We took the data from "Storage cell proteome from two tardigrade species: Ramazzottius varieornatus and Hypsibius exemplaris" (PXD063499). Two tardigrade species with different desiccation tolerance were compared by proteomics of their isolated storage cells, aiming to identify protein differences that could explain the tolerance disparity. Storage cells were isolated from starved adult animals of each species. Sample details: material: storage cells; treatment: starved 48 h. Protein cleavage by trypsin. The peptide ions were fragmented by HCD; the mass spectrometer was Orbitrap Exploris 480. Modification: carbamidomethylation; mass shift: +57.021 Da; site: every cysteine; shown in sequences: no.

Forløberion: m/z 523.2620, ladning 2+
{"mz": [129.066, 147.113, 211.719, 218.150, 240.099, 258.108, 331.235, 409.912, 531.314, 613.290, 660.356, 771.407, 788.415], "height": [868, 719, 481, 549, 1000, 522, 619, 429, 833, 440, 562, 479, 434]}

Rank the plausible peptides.
EQQEAELAK, probability 99%

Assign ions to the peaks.
- y1, 147.113
- y2, 218.150
- b2-H2O, 240.099
- b2, 258.108
- y3, 331.235
- y5, 531.314
- y6, 660.356
- y7, 788.415

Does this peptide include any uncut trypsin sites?
Zero missed sites.

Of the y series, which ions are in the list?
y1, y2, y3, y5, y6 and y7.

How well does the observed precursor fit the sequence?
Calculated m/z: 523.2617; error: +0.7 ppm.

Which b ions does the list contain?
b2.